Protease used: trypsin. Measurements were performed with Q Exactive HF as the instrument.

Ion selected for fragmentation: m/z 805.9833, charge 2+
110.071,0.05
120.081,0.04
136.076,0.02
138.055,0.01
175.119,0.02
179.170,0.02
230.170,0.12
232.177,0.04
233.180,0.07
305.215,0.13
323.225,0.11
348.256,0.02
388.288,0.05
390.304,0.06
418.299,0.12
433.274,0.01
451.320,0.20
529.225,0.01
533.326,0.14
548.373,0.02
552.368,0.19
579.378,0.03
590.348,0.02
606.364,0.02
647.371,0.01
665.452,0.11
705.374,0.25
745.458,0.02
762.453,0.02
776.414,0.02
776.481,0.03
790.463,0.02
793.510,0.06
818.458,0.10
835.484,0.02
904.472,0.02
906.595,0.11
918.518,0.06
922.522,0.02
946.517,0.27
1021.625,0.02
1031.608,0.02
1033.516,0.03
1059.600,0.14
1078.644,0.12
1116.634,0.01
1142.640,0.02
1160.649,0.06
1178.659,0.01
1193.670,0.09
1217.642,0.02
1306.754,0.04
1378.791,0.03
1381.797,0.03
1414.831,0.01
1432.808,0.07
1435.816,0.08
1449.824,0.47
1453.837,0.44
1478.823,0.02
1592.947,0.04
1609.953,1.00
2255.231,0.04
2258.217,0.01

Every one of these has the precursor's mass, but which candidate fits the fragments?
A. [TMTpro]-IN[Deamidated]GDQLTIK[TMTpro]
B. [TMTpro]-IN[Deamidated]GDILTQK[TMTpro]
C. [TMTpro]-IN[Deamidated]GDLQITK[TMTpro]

Option: C; peptide: [TMTpro]-IN[Deamidated]GDLQITK[TMTpro]. Matching the b and y ions to the spectrum gives 12 for A, 13 for B and 16 for C.

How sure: 99%
Peak annotations:
305.215  intact tag
390.304  a1
418.299  b1
451.320  y1
533.326  b2
552.368  y2
590.348  b3
665.452  y3
705.374  b4
776.481  y4-NH3
790.463  a5
793.510  y4
818.458  b5
906.595  y5
918.518  a6
946.517  b6
1021.625  y6
1031.608  a7
1059.600  b7
1078.644  y7
1142.640  b8-H2O
1160.649  b8
1193.670  y8